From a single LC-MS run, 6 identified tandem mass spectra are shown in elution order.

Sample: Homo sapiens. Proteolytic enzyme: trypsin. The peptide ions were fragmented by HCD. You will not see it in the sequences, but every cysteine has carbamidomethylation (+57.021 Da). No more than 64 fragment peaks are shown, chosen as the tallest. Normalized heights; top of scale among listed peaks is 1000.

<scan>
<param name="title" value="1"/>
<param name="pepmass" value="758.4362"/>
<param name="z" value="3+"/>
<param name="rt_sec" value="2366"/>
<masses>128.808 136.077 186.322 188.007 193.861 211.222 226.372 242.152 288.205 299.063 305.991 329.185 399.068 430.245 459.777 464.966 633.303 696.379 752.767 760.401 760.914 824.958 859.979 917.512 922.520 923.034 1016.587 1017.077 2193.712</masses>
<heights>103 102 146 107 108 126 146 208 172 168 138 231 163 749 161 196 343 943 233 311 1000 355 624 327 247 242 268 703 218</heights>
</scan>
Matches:
#1 LQSLLAKQPPTAAGRPVDASPR - 90%
Intensity explained: 43% | Taxon: Homo sapiens
Peak identities: 242.152 -> b2, 329.185 -> b3, 430.245 -> y4, 696.379 -> y14++, 752.767 -> precursor-NH3+++, 760.401 -> y15++, 859.979 -> y17++, 922.520 -> b18++, 1016.587 -> y20++

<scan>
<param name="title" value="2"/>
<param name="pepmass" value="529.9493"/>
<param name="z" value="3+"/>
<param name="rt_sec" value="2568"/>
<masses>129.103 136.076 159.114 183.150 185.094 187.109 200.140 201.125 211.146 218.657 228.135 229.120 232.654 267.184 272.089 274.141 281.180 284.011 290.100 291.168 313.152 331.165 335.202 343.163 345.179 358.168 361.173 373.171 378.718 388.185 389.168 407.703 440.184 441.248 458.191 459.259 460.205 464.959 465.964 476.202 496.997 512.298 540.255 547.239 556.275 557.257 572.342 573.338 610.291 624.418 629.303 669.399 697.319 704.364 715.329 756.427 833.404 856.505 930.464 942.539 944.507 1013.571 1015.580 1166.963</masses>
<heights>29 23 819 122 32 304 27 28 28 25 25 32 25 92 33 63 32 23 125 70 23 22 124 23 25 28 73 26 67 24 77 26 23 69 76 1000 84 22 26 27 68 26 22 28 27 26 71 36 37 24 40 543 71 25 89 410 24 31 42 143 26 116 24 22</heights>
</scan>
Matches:
#1 SVSSN[Deamidated]VASVSPIPAGSK - 99%
Intensity explained: 80% | Taxon: Homo sapiens
Peak identities: 129.103 -> y1-H2O, 159.114 -> a2, 183.150 -> internal PI-CO, 185.094 -> internal SP, 187.109 -> b2, 211.146 -> internal PI, 272.089 -> internal SSN[Deamidated]-H2O, 274.141 -> b3, 290.100 -> internal SSN[Deamidated], 291.168 -> y3, 313.152 -> internal PAGS, 335.202 -> y7++, 343.163 -> b4-H2O, 345.179 -> y4-NH3, 361.173 -> b4, 373.171 -> internal SN[Deamidated]VA, 378.718 -> y8++, 389.168 -> internal VSSN[Deamidated], 441.248 -> y5-H2O, 458.191 -> b5-H2O, 459.259 -> y5, 476.202 -> b5, 557.257 -> b6-H2O, 572.342 -> y6, 669.399 -> y7, 715.329 -> b8-H2O, 756.427 -> y8, 942.539 -> y10, 1013.571 -> y11

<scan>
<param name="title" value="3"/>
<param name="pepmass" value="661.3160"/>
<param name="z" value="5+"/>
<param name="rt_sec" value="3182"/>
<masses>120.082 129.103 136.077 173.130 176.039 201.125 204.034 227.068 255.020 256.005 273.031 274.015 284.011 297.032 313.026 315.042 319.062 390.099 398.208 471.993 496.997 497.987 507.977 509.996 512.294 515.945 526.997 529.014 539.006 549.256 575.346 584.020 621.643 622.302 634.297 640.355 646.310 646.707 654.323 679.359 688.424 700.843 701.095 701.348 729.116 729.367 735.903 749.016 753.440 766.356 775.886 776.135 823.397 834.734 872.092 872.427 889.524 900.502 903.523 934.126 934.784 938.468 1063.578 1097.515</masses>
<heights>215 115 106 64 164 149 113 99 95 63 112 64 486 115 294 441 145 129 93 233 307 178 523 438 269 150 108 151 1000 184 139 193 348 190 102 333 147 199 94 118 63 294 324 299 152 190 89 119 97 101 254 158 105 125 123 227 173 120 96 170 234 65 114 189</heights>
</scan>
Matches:
#1 [Carbamyl]-CDAISVLEKEHDYRDEHFDFIQSHIR - 90%
Intensity explained: 16% | Taxon: Homo sapiens
Peak identities: 120.082 -> immonium F, 136.077 -> immonium Y, 512.294 -> y4, 621.643 -> y14+++, 640.355 -> y5, 753.440 -> y6, 872.092 -> y20+++, 872.427 -> y20+++ iso1, 900.502 -> y7, 934.126 -> y22+++

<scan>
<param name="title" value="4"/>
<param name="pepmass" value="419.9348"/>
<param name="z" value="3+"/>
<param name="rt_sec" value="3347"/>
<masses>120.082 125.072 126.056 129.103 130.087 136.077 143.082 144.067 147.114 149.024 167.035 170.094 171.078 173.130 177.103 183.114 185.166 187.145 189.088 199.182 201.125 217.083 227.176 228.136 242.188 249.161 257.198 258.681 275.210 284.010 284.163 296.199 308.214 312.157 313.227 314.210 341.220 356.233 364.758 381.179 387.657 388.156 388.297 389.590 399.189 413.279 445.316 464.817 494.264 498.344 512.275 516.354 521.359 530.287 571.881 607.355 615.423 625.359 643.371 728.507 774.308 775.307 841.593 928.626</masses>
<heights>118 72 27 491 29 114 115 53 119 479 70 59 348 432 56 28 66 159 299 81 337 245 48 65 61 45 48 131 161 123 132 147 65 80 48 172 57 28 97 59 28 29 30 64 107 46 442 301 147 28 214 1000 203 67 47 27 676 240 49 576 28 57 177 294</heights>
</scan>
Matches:
#1 N[Deamidated]TISLLVAGLKK - 99%
Intensity explained: 75% | Taxon: Homo sapiens
Peak identities: 129.103 -> y1-H2O, 130.087 -> y1-NH3, 147.114 -> y1, 173.130 -> internal IS-CO, 183.114 -> internal IS-H2O, 189.088 -> a2, 199.182 -> internal LL-CO, 201.125 -> internal IS, 217.083 -> b2, 227.176 -> internal LL, 228.136 -> internal VAG, 242.188 -> internal LK, 257.198 -> y2-H2O, 258.681 -> y5++, 275.210 -> y2, 296.199 -> internal ISL-H2O, 308.214 -> y6++, 312.157 -> b3-H2O, 314.210 -> internal ISL, 341.220 -> internal LVAG, 364.758 -> y7++, 388.297 -> y3, 399.189 -> b4-H2O, 413.279 -> internal SLLV, 445.316 -> y4, 464.817 -> y9++, 512.275 -> b5-H2O, 516.354 -> y5, 521.359 -> y10++, 530.287 -> b5, 571.881 -> y11++, 615.423 -> y6, 625.359 -> b6-H2O, 643.371 -> b6, 728.507 -> y7, 841.593 -> y8, 928.626 -> y9

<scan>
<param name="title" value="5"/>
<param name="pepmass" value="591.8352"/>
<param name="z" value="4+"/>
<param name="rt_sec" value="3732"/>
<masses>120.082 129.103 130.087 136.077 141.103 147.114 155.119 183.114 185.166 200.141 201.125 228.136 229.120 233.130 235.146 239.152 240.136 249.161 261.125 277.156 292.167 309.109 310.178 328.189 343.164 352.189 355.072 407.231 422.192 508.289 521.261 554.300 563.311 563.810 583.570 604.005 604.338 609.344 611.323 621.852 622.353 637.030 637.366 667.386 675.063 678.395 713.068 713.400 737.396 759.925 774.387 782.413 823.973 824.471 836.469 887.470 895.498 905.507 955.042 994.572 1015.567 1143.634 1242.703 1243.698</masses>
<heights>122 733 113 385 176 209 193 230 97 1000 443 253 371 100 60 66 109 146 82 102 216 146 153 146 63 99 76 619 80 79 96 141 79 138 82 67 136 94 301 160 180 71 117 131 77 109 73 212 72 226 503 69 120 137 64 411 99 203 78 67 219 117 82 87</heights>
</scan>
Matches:
#1 NIDLVYKYIVQKLYGFPYK - 99%
Intensity explained: 77% | Taxon: Homo sapiens
Peak identities: 120.082 -> immonium F, 129.103 -> y1-H2O, 130.087 -> y1-NH3, 136.077 -> immonium Y, 147.114 -> y1, 200.141 -> a2, 201.125 -> internal ID-CO, 228.136 -> b2, 229.120 -> internal ID, 233.130 -> internal PY-CO, 249.161 -> internal YI-CO, 261.125 -> internal PY, 277.156 -> internal YI, 292.167 -> y2-H2O, 310.178 -> y2, 328.189 -> internal DLV, 343.164 -> b3, 407.231 -> y3, 508.289 -> y8++, 554.300 -> y4, 604.005 -> y14+++, 604.338 -> y14+++ iso1, 611.323 -> y5, 621.852 -> y10++, 622.353 -> y10++ iso1, 637.030 -> y15+++, 637.366 -> y15+++ iso1, 678.395 -> y11++, 713.068 -> y17+++, 759.925 -> y12++, 774.387 -> y6, 823.973 -> y13++, 824.471 -> y13++ iso1, 887.470 -> y7, 905.507 -> y14++, 955.042 -> y15++, 1015.567 -> y8, 1143.634 -> y9, 1242.703 -> y10, 1243.698 -> y10 iso1

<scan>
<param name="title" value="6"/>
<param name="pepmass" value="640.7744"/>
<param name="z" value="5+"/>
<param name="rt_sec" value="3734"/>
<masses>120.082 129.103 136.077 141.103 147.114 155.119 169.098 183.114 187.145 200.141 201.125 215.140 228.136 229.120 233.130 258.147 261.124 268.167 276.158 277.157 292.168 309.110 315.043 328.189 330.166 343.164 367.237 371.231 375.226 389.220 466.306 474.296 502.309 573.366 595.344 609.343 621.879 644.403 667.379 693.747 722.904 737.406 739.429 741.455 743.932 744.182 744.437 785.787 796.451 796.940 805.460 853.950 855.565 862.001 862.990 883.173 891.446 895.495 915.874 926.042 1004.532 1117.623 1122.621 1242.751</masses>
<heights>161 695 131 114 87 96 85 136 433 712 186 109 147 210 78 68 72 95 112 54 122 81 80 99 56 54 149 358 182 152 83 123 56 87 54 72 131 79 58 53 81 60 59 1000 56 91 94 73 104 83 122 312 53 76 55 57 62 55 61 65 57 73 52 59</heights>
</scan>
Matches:
#1 NIDLVYKYIVQKLYGFPYKIPAVVVEK - 99%
Intensity explained: 72% | Taxon: Homo sapiens
Peak identities: 120.082 -> immonium F, 129.103 -> y1-H2O, 136.077 -> immonium Y, 141.103 -> internal PA-CO, 147.114 -> y1, 169.098 -> internal PA, 200.141 -> a2, 201.125 -> internal ID-CO, 228.136 -> b2, 229.120 -> internal ID, 233.130 -> internal PY-CO, 258.147 -> y2-H2O, 261.124 -> internal PY, 268.167 -> internal PAV, 276.158 -> y2, 277.157 -> internal YI, 292.168 -> internal YK, 328.189 -> internal DLV, 343.164 -> b3, 367.237 -> internal PAVV, 371.231 -> y7++, 375.226 -> y3, 389.220 -> internal PYK, 466.306 -> internal PAVVV, 474.296 -> y4, 502.309 -> internal PYKI, 573.366 -> y5, 595.344 -> y25^5, 621.879 -> y11++, 644.403 -> y6, 739.429 -> b12++, 741.455 -> y7, 796.451 -> y14-H2O++, 796.940 -> y14-NH3++, 805.460 -> y14++, 862.001 -> y15++, 926.042 -> y16++, 1122.621 -> b9, 1242.751 -> y11